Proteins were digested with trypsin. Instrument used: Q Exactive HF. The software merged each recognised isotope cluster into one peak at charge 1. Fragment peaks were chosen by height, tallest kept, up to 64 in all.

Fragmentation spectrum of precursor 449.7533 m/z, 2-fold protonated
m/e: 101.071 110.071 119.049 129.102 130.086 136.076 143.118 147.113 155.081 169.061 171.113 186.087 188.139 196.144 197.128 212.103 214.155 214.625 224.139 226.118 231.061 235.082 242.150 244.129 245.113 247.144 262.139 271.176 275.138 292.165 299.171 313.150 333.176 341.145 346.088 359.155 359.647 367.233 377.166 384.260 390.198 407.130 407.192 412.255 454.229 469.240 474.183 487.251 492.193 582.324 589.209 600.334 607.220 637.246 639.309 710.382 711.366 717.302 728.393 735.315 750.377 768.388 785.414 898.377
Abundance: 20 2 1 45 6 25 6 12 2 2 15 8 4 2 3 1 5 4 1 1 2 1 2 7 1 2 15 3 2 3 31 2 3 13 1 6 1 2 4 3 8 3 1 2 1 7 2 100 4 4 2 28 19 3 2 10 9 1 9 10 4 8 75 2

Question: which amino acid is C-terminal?
Lysine, i.e. K.

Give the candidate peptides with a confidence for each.
IGQLPGGEK
Conf.: very strong

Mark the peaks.
imm Q	101.071
y1-H2O	129.102
y1-NH3	130.086
a2	143.118
y1	147.113
internal PG	155.081
b2	171.113
internal GQ	186.087
internal PGG	212.103
internal QL-CO	214.155
internal QL	242.150
y5²⁺	244.129
a3	271.176
b3	299.171
y3	333.176
internal PGGE	341.145
a4	384.260
y4	390.198
b4	412.255
y5-H2O	469.240
y5	487.251
y6-H2O	582.324
y6	600.334
y7-H2O	710.382
y7-NH3	711.366
y7	728.393
y8-NH3	768.388
y8	785.414

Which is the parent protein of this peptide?
Pyruvate kinase 1 (pyk1, Q55863), residues 88 to 96.

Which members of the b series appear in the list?
b2, b3 and b4.

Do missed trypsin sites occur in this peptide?
None.

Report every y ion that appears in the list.
y1, y3, y4, y5, y6, y7 and y8.